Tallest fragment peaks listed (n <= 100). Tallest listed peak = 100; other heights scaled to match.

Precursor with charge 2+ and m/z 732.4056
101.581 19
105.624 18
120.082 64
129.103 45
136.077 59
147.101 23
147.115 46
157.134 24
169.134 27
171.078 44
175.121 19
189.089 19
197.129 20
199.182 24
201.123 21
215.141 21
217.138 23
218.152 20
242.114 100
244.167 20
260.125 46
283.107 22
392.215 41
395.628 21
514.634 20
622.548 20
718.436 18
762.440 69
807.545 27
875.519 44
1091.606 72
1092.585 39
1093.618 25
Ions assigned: 147.115 y1 +K; 218.152 y2 +A; 392.215 y4 +SS; 762.440 y8; 875.519 y9 +L; 1091.606 y11 +SE; 189.089 b2 +TS; 260.125 b3 +A; 129.103 y1-18; 201.123 y2-17; 171.078 b2-18; 242.114 b3-18
Peptide: TSALSELSGLISSAK (0.99)
Chemical formula: C62H110N16O24; Theoretical neutral mass: 1462.7879 Da; Error: +6.0 ppm; Matched intensity: 51%; Cleavages seen: 8 of 14; From protein: Cytochrome b-c1 complex subunit 2, mitochondrial (QCR2, P07257); Neutral mass: 1462.797 Da; Peptide ends: one end was not made by the enzyme; Order not shown by the fragments: T1-S2, S5-E6, S8-I11

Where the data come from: Sample organism: Saccharomyces cerevisiae. Experimental condition: material: mitochondria; genotype: wild type; method: Orbitrap Exploris 480, DDA positive mode. Peptides were generated by digestion with trypsin. Fragmentation method: HCD.